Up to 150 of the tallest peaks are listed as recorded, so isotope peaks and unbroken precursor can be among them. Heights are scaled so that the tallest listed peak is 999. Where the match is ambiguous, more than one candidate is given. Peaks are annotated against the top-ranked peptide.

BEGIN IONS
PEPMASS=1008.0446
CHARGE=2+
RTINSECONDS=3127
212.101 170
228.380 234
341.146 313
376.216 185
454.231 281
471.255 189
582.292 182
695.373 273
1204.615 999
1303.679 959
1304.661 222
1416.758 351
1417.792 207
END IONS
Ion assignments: y4 = 376.216, y13 = 1204.615, y14 = 1303.679, y15 = 1416.758, b4 = 471.255, b2-H2O = 212.101, b3-NH3 = 341.146, b4-NH3 = 454.231, b5-NH3 = 582.292, b6-NH3 = 695.373
Peptide: QTQLQIVDTLNTAAAAAGTK
Probability: 0.90
Competing matches: -
Modifications: none
Calculated monoisotopic mass: 2014.0695 Da
Precursor error: +2.6 ppm
Share of listed intensity explained: 85%
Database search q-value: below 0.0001
Protein match: Uncharacterized protein (CCNA_00398, A0A0H3C6R0)
Neutral mass: 2014.075 Da

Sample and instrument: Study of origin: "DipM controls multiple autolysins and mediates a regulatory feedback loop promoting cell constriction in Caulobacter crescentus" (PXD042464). Sample origin: Caulobacter vibrioides. Formaldehyde-crosslinked cells grown in M2G with xylose were lysed (French press, Triton X-100), anti-FLAG magnetic bead pull-down, on-bead trypsin digestion, C18 cleanup, LC-MS/MS on Q Exactive Plus. Recorded for this sample: strain: NA1000 derivative; material: cells; extract: anti-FLAG co-immunoprecipitation after formaldehyde crosslinking. Proteolytic enzyme: trypsin. Instrument used: Q Exactive Plus. Fragmentation used: HCD.